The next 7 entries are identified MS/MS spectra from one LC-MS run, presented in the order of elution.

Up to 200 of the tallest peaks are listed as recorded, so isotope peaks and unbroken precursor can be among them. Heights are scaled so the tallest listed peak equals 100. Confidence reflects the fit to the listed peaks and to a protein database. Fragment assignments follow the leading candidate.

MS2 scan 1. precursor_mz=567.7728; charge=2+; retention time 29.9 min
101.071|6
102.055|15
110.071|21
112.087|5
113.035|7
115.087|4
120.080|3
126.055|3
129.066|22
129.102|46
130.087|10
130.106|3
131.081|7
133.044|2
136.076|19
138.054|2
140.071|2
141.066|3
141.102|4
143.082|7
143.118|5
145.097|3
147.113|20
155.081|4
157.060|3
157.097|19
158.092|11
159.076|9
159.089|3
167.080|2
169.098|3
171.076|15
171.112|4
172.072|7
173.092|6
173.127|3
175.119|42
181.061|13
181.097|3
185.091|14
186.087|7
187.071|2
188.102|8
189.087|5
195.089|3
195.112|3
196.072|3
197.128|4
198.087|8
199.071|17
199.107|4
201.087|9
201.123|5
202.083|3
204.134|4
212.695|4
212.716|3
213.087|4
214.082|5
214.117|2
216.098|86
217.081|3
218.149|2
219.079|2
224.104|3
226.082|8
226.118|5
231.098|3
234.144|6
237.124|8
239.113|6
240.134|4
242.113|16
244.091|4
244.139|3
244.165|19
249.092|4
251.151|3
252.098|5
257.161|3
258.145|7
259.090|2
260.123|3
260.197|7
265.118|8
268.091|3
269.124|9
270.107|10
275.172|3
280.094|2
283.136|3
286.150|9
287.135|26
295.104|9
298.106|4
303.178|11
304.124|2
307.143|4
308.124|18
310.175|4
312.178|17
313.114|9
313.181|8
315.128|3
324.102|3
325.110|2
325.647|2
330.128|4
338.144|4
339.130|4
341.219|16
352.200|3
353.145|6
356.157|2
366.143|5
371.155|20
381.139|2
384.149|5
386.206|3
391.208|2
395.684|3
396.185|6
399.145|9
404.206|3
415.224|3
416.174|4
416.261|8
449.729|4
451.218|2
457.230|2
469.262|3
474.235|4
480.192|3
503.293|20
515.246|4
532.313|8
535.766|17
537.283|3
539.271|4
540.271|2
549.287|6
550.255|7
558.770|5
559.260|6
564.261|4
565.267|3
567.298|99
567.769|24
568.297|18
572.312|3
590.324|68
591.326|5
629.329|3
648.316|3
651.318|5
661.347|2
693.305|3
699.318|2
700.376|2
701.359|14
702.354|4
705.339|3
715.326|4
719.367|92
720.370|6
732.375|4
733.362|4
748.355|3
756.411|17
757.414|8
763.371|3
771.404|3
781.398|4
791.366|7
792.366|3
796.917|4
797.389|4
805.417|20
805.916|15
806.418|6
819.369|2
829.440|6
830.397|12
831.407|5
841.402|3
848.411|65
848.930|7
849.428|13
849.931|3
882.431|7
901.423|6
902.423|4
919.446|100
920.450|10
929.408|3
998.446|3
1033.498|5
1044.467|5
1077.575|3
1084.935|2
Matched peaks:
immonium Q	101.071
immonium E	102.055
immonium R-NH3	112.087
y1-NH3	158.092
int. AE-CO	173.092
int. SL-CO	173.127
y1	175.119
int. NA	186.087
a2	188.102
int. ES-CO	189.087
b2-H2O	198.087
b2-NH3	199.071
int. AE	201.087
int. SL	201.123
b2	216.098
int. ES	217.081
int. EE-CO	231.098
int. EE	259.090
b3-H2O	269.124
b3-NH3	270.107
y2-NH3	286.150
b3	287.135
y2	303.178
int. NAE	315.128
int. AEE	330.128
b4	416.174
y3	416.261
y8-H2O++	451.218
y4	503.293
precursor-H2O++	558.770
precursor-NH3++	559.260
precursor++	567.769
y5-H2O	572.312
y5	590.324
y5 isotope	591.326
y6-H2O	701.359
y6	719.367
y6 isotope	720.370
y7-H2O	830.397
y7-H2O isotope	831.407
y7	848.411
y8	919.446
y8 isotope	920.450
y9	1033.498
Likeliest peptide: TNAEESSLQR [near certain, 99%]
Share of listed intensity explained: 42% | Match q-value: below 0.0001 | Organism: Mus musculus

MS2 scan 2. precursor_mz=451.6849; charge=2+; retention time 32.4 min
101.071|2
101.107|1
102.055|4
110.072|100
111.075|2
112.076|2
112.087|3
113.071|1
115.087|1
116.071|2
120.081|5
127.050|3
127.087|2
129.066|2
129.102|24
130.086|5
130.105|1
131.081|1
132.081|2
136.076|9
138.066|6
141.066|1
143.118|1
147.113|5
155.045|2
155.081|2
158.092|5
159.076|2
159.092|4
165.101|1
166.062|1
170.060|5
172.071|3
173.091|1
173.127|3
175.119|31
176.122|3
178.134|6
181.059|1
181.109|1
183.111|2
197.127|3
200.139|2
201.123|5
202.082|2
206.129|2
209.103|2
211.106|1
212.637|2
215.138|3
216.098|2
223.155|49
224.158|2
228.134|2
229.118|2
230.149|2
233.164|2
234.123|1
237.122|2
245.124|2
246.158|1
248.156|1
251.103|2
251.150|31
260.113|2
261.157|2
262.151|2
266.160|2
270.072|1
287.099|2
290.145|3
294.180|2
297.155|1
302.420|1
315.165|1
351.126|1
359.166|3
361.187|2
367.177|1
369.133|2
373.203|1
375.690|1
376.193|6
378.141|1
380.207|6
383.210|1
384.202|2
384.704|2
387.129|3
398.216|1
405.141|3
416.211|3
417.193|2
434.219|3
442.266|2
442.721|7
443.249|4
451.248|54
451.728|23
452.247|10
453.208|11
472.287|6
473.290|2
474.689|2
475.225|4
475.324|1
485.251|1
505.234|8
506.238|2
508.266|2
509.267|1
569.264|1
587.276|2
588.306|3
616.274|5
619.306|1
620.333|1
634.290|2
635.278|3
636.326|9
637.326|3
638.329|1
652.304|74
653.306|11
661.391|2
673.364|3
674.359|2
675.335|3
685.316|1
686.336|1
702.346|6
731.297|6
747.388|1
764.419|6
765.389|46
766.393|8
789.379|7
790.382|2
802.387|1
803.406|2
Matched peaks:
immonium R-NH3	112.087
immonium Y	136.076
b2-NH3	155.045
y1-NH3	158.092
b2	172.071
y1	175.119
y1 isotope	176.122
b3-NH3	270.072
b3	287.099
y2	290.145
y4	616.274
y5	731.297
Likeliest peptide: GNDYYDR [very likely, 90%]
Share of listed intensity explained: 9% | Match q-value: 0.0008 | Organism: Mus musculus
Likely also present: HLFENSR (2+), giving b2 251.150, y2 262.151, y3 376.193, b3 398.216, y4 505.234, y5 652.304, y6 765.389

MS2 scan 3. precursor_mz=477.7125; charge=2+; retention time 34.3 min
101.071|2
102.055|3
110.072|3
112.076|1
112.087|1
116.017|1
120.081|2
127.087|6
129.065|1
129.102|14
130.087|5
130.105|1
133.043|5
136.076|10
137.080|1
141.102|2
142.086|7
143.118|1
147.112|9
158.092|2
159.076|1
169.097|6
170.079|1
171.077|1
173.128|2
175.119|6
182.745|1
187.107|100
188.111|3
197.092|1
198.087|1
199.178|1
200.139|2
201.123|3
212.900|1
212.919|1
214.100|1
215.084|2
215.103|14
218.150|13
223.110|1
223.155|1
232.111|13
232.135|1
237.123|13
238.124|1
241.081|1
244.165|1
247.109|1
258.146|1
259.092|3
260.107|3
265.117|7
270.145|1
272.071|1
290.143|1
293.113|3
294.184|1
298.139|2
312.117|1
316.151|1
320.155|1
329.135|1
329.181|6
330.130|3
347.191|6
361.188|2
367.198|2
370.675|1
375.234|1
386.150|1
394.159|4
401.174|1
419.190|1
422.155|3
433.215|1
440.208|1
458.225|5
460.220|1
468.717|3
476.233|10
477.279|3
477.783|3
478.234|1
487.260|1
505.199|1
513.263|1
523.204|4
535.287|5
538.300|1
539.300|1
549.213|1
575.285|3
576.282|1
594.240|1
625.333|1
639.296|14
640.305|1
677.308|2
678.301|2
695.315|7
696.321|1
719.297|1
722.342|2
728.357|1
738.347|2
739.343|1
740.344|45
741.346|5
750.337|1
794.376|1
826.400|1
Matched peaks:
y1-H2O	129.102
y1-NH3	130.087
y1-H2O isotope	130.105
a1	133.043
immonium Y	136.076
immonium Y isotope	137.080
y1	147.112
a2	232.111
b2	260.107
y3	367.198
y5	535.287
y6-NH3	678.301
y6	695.315
y6 isotope	696.321
y7	794.376
Likeliest peptide: C(+57.02)VC(+57.02)PAGYK [near certain, 98%]
Share of listed intensity explained: 17% | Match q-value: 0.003 | Organism: Mus musculus
Likely also present: DVTYEEAK (2+), giving b2 215.103, y2 218.150, b3 316.151, y3 347.191, y4 476.233, y5 639.296, y6 740.344

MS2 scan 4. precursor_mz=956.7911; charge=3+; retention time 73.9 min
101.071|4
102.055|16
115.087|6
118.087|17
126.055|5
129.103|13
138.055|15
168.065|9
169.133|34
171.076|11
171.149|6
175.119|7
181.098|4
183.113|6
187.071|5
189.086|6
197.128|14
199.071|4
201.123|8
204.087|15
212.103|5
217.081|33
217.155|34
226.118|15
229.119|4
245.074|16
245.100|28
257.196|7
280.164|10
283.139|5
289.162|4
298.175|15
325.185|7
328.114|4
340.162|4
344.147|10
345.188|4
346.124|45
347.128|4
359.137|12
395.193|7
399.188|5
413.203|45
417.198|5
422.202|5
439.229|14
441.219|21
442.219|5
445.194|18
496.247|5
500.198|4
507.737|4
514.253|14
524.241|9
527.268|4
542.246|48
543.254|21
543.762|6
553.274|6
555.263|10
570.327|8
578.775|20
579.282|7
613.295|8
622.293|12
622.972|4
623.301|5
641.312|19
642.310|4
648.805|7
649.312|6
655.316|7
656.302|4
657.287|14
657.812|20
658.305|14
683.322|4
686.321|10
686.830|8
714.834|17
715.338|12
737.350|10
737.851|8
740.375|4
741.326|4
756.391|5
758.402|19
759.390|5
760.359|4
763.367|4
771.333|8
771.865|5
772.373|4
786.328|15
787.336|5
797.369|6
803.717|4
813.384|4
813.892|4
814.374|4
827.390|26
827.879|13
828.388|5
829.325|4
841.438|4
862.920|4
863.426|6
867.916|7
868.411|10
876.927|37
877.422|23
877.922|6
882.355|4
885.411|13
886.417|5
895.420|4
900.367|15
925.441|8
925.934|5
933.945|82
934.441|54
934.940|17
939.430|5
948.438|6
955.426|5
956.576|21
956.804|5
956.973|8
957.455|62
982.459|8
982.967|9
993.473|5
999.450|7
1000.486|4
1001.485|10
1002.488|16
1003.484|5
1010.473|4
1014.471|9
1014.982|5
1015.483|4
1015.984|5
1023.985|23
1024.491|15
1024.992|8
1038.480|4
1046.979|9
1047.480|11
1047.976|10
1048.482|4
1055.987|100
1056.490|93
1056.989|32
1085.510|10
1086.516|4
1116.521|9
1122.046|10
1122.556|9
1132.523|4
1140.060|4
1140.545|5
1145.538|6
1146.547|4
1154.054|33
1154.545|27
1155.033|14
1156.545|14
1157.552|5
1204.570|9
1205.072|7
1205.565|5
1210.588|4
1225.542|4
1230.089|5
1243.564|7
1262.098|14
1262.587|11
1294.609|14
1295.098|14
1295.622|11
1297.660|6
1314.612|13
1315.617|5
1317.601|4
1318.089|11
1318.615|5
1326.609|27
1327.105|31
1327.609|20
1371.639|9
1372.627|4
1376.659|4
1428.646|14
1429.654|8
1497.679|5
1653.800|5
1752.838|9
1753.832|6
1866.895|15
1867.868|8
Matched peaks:
immonium Q	101.071
immonium E	102.055
y1	118.087
b2++	129.103
int. PV-CO	169.133
int. VT-H2O	183.113
int. EG	187.071
int. SE-CO	189.086
int. PV	197.128
int. SE-H2O	199.071
int. VT	201.123
int. NP	212.103
int. SE	217.081
y2	217.155
int. PQ	226.118
int. EV	229.119
int. DE	245.074
b2	257.196
int. PVT-H2O	280.164
int. GPQ	283.139
int. PVT	298.175
int. PQV	325.185
int. TDE-H2O	328.114
int. GGPQ	340.162
int. DEV	344.147
int. TDE	346.124
int. TDE isotope	347.128
int. NPM(+15.99)	359.137
int. PVTD	413.203
int. PQVN	439.229
int. PM(+15.99)PV	441.219
int. PM(+15.99)PV isotope	442.219
int. VTDE	445.194
int. PSEGE	500.198
b9++	507.737
int. PVTDE	542.246
int. PVTDE isotope	543.254
b5	570.327
b11++	578.775
b11++ isotope	579.282
b12-H2O++	613.295
b12++	622.293
int. PVTDEV	641.312
int. PVTDEV isotope	642.310
b13-H2O++	648.805
b13-H2O++ isotope	649.312
int. PM(+15.99)PVTD	657.287
b13++	657.812
int. PQVNPM(+15.99)	683.322
b14++	686.321
b15++	714.834
b15++ isotope	715.338
y7-H2O	740.375
b7	756.391
y7	758.402
b16++	763.367
b17++	827.390
b18-H2O++	867.916
b8-NH3	868.411
b18++	876.927
b18++ isotope	877.422
b18++ 2nd isotope	877.922
b19-NH3++	925.441
b19-NH3++ isotope	925.934
b19++	933.945
b19++ isotope	934.441
b19++ 2nd isotope	934.940
b20++	982.459
b20++ isotope	982.967
y9	1002.488
y9 isotope	1003.484
b9	1014.471
b9 isotope	1015.483
b21-H2O++	1046.979
b21-H2O++ isotope	1047.480
b21-H2O++ 2nd isotope	1047.976
b21-H2O++ 3rd isotope	1048.482
b21++	1055.987
b21++ isotope	1056.490
b21++ 2nd isotope	1056.989
b10	1085.510
b10 isotope	1086.516
y10	1116.521
b23-NH3++	1145.538
b23++	1154.054
b11	1156.545
b11 isotope	1157.552
b24++	1204.570
b24++ isotope	1205.072
b24++ 2nd isotope	1205.565
b12	1243.564
b25++	1262.098
b13	1314.612
b13 isotope	1315.617
b26-H2O++	1317.601
b26-NH3++	1318.089
b26++	1326.609
b26++ isotope	1327.105
b26++ 2nd isotope	1327.609
b14	1371.639
b15	1428.646
b15 isotope	1429.654
b17	1653.800
b18	1752.838
b18 isotope	1753.832
b19	1866.895
Likeliest peptide: KKPSEGEEEAASAGGPQVNPM(+15.99)PVTDEVV [near certain, 99%]
Share of listed intensity explained: 68% | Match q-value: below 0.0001 | Organism: Mus musculus

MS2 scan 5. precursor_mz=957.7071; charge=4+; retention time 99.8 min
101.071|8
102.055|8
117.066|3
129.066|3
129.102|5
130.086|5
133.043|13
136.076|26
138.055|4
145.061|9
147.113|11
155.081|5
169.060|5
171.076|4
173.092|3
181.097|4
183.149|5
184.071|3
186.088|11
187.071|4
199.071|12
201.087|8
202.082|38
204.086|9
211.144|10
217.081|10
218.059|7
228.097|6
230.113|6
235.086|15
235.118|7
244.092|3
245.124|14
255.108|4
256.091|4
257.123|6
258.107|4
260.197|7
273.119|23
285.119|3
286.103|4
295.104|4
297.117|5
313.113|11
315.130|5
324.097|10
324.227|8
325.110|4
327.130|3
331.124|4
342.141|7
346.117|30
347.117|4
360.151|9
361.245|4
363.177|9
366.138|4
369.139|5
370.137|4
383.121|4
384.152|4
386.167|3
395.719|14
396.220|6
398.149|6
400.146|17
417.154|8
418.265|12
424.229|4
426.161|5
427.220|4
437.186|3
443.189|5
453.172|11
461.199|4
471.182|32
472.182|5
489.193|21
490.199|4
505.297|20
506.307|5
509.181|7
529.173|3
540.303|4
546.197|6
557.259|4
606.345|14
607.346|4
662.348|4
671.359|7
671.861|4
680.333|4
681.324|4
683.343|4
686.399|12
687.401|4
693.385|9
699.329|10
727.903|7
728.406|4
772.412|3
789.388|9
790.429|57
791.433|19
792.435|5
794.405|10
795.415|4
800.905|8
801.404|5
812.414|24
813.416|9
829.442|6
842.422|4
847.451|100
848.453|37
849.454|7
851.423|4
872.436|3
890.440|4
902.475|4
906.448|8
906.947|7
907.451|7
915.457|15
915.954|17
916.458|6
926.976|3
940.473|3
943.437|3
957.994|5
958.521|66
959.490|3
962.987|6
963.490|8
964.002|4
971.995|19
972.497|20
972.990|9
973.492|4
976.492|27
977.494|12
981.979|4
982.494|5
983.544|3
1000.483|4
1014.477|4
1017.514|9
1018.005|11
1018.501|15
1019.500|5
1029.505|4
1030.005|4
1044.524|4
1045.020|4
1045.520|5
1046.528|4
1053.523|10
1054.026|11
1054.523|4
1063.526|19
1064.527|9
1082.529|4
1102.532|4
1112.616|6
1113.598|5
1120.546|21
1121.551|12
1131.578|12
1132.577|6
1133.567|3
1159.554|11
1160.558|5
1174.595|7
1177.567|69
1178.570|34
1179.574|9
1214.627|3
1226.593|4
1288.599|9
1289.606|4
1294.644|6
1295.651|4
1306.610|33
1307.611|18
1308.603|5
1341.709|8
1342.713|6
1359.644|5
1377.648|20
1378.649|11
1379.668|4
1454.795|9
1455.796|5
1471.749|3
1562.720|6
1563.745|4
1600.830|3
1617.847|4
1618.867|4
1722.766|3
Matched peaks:
immonium Q	101.071
immonium E	102.055
a2	117.066
int. GA	129.066
y1-H2O	129.102
y1-NH3	130.086
immonium C(cam)	133.043
immonium Y	136.076
b2	145.061
y1	147.113
int. GP	155.081
int. EG-H2O	169.060
int. AE-CO	173.092
int. PL-CO	183.149
b3-H2O	184.071
int. GQ	186.088
int. EG	187.071
int. SE-H2O	199.071
int. AE	201.087
b3	202.082
int. PL	211.144
int. SE	217.081
int. C(+57.02)G	218.059
int. TQ	230.113
int. PH	235.118
int. EGG	244.092
a4	245.124
b4-H2O	255.108
int. GQA	257.123
int. AEG	258.107
y2	260.197
b4	273.119
int. AEGG	315.130
int. PLL	324.227
int. EGGS	331.124
b5-H2O	342.141
int. C(+57.02)GQ	346.117
int. C(+57.02)GQ isotope	347.117
b5	360.151
y3	361.245
int. PHQ	363.177
int. GQAE	386.167
y8++	395.719
y8++ isotope	396.220
int. C(+57.02)GQA	417.154
y4	418.265
y9++	424.229
int. SEPL	427.220
int. LYC(+57.02)	437.186
a6	461.199
b6-H2O	471.182
b6-H2O isotope	472.182
b6	489.193
b6 isotope	490.199
y5	505.297
int. YC(+57.02)GQ	509.181
y6	606.345
y6 isotope	607.346
b8-H2O	681.324
int. PLLPHQ	686.399
int. PLLPHQ isotope	687.401
b8	699.329
y8-H2O	772.412
y8	790.429
y8 isotope	791.433
y8 2nd isotope	792.435
b9-H2O	794.405
b9-H2O isotope	795.415
b16++	800.905
b16++ isotope	801.404
b9	812.414
b9 isotope	813.416
y9-H2O	829.442
b17-H2O++	842.422
y9	847.451
y9 isotope	848.453
y9 2nd isotope	849.454
b17++	851.423
b18-H2O++	906.448
b18-H2O++ isotope	906.947
b18-H2O++ 2nd isotope	907.451
b18++	915.457
b18++ isotope	915.954
b18++ 2nd isotope	916.458
b19-H2O++	962.987
b19-NH3++	963.490
b19++	971.995
b19++ isotope	972.497
b19++ 2nd isotope	972.990
b19++ 3rd isotope	973.492
y10	976.492
y10 isotope	977.494
b20-H2O++	1044.524
b20-H2O++ isotope	1045.020
b20-H2O++ 2nd isotope	1045.520
b20++	1053.523
b20++ isotope	1054.026
b20++ 2nd isotope	1054.523
y11	1063.526
y11 isotope	1064.527
y12-H2O	1102.532
y12	1120.546
y12 isotope	1121.551
y13-H2O	1159.554
y13-H2O isotope	1160.558
y13	1177.567
y13 isotope	1178.570
y13 2nd isotope	1179.574
y14-H2O	1288.599
y14-H2O isotope	1289.606
y14	1306.610
y14 isotope	1307.611
y14 2nd isotope	1308.603
y15-H2O	1359.644
y15	1377.648
y15 isotope	1378.649
b15	1471.749
y17	1562.720
y18	1722.766
Likeliest peptide: SGGASEPLLPHQPSLETQLYC(+57.02)GQAEGGSEGPSTSGTLK [near certain, 99%]
Share of listed intensity explained: 73% | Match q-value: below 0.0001 | Organism: Mus musculus

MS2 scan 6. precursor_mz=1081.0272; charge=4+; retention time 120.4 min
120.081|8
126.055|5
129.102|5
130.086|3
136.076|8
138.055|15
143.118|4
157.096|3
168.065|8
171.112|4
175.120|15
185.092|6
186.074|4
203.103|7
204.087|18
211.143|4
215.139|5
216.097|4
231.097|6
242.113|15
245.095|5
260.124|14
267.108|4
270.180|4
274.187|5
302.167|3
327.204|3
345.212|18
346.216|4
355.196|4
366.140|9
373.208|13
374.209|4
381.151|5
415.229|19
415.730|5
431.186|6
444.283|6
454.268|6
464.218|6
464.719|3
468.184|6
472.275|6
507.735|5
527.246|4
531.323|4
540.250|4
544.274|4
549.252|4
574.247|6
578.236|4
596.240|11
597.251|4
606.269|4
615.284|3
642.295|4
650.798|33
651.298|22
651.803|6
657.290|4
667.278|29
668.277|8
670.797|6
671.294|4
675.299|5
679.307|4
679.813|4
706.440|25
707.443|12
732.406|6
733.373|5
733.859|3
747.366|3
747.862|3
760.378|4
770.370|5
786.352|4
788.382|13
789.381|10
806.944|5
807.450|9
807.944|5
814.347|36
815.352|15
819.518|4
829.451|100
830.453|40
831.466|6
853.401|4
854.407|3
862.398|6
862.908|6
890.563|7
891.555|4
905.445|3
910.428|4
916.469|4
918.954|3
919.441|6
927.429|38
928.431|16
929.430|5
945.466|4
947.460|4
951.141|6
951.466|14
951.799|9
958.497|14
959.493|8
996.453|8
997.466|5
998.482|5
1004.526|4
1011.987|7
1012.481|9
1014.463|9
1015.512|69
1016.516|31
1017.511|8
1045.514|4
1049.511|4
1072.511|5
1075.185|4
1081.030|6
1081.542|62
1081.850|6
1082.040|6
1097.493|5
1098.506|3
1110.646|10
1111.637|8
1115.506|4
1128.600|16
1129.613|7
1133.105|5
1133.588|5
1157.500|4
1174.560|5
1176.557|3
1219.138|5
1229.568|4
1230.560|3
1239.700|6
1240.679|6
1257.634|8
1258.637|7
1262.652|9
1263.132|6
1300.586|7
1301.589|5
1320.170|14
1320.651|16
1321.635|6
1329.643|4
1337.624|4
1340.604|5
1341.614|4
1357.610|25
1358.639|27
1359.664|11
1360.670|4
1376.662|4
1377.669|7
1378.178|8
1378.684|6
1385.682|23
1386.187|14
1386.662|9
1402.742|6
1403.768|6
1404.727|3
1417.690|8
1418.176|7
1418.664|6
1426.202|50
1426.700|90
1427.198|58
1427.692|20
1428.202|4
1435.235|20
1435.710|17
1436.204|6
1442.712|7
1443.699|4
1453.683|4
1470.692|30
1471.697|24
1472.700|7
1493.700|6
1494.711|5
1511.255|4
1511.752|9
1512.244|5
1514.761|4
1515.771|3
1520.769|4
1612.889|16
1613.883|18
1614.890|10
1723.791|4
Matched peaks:
immonium F	120.081
int. GV-CO	129.102
immonium Y	136.076
int. GL-CO	143.118
int. GV	157.096
int. GL	171.112
y1	175.120
int. PS	185.092
int. ET-CO	203.103
int. LP	211.143
int. TI	215.139
int. SQ	216.097
int. ET	231.097
b2	267.108
int. AVV	270.180
y2	274.187
b3	381.151
y8++	415.229
y8++ isotope	415.730
b8++	464.218
b8++ isotope	464.719
b4	468.184
int. ETIK	472.275
b9++	507.735
y5	531.323
b10-H2O++	549.252
int. PPSYE	574.247
b5-H2O	578.236
b5	596.240
b11-H2O++	606.269
b11++	615.284
b12++	650.798
b12++ isotope	651.298
b12++ 2nd isotope	651.803
b6	667.278
b6 isotope	668.277
b13-NH3++	670.797
b13-NH3++ isotope	671.294
int. PPSYET	675.299
b13++	679.307
b13++ isotope	679.813
y7	732.406
a7	786.352
b7	814.347
b7 isotope	815.352
y8	829.451
y8 isotope	830.453
b8	927.429
b8 isotope	928.431
b8 2nd isotope	929.430
y26+++	951.141
y9	958.497
y9 isotope	959.493
b9-H2O	996.453
y10-NH3	998.482
b9	1014.463
y10	1015.512
y10 isotope	1016.516
y10 2nd isotope	1017.511
precursor++++	1081.030
b10-H2O	1097.493
b10	1115.506
y11	1128.600
y11 isotope	1129.613
y12	1257.634
y12 isotope	1258.637
b12	1300.586
b12 isotope	1301.589
b13	1357.610
y25++	1377.669
y25++ isotope	1378.178
y25++ 2nd isotope	1378.684
y26-NH3++	1417.690
y26++	1426.202
y26++ isotope	1426.700
y26++ 2nd isotope	1427.198
y26++ 3rd isotope	1427.692
b14-NH3	1453.683
b14	1470.692
b14 isotope	1471.697
b14 2nd isotope	1472.700
y28++	1511.255
y28++ isotope	1511.752
y28++ 2nd isotope	1512.244
y15	1514.761
y15 isotope	1515.771
Likeliest peptide: (+42.01)-SHNSQAFLSTNAGLPPSYETIKEEYGVTELGEPSNSAVVR [near certain, 99%]
Share of listed intensity explained: 57% | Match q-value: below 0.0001

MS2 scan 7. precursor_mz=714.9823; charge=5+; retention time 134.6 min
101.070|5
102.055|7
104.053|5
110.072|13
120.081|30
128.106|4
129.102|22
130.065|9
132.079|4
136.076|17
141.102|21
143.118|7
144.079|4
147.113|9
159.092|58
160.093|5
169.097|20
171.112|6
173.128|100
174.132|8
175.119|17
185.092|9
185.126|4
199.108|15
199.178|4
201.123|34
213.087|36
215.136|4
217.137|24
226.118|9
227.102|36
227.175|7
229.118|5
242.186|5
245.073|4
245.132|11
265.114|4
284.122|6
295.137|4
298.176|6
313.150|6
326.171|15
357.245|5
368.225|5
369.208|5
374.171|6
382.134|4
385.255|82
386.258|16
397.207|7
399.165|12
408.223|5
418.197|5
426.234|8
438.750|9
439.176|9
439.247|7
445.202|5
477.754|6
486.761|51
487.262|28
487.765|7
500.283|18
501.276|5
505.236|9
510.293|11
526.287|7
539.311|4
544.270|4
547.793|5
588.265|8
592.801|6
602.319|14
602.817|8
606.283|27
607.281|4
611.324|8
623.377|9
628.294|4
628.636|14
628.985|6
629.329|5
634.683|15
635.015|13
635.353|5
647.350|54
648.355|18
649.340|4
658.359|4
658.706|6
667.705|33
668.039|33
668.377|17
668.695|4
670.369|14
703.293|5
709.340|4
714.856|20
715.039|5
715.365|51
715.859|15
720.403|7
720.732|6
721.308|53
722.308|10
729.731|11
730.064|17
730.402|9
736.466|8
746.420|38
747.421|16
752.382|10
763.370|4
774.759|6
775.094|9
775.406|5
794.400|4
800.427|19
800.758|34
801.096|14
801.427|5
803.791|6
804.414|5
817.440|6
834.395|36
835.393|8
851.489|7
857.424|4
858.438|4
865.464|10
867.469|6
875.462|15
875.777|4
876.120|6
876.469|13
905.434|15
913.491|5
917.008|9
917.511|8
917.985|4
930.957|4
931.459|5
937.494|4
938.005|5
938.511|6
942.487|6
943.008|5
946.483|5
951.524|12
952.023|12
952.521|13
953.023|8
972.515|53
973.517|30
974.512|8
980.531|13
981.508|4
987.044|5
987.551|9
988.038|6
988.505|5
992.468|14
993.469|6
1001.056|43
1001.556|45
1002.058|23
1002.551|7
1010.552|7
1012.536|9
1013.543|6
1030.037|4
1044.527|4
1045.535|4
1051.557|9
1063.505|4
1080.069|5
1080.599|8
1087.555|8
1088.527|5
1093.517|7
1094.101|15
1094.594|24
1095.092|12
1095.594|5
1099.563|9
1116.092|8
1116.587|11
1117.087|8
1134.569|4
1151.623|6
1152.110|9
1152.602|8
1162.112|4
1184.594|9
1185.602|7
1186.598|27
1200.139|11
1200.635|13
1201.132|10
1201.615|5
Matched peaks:
immonium E	102.055
immonium H	110.072
immonium F	120.081
immonium Y	136.076
immonium W	159.092
immonium W isotope	160.093
a2	173.128
a2 isotope	174.132
y1	175.119
b2	201.123
int. PAG	226.118
b3	298.176
int. PAGS	313.150
int. PEV	326.171
y3-NH3	368.225
y3	385.255
y3 isotope	386.258
int. WPD	399.165
b5-H2O	408.223
b5	426.234
y8-H2O++	477.754
y8++	486.761
y8++ isotope	487.262
y8++ 2nd isotope	487.765
y4	500.283
y9++	544.270
int. PEVFD	588.265
y10++	592.801
y5	647.350
y5 isotope	648.355
y6	746.420
y6 isotope	747.421
y7-NH3	858.438
y7	875.462
y7 isotope	876.469
b26+++	942.487
y8	972.515
y8 isotope	973.517
y8 2nd isotope	974.512
y10	1184.594
y10 isotope	1185.602
Likeliest peptide: SLPAGSLISLHIYALHRNSAVWPDPEVFDPLR [very likely, 90%]
Share of listed intensity explained: 34% | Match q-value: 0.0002 | Organism: Mus musculus
Likely also present: MLSSFLTEDLFK (2+), giving y1 147.113, b2 245.132, y6 752.382, y7 865.464, y8 1012.536, y9 1099.563, y10 1186.598

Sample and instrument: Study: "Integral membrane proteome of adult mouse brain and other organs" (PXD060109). The sample derives from Mus musculus. Experimental condition: genotype: wild type; material: lung; extract: integral membrane fraction (carbonate-extracted); time: adult. Peptides were produced with trypsin as the protease.